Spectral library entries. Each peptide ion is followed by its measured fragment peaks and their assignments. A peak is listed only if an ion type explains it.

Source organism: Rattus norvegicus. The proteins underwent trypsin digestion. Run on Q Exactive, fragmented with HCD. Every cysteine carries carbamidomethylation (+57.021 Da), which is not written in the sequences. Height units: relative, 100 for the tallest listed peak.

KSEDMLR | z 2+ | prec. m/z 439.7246
158.092 15 y1-NH3
175.119 100 y1
271.177 6 y2-NH3
288.204 6 y2
419.244 20 y3
534.268 13 y4
663.309 15 y5
732.338 5 y6-H2O
750.343 80 y6
Estimated probability: 0.99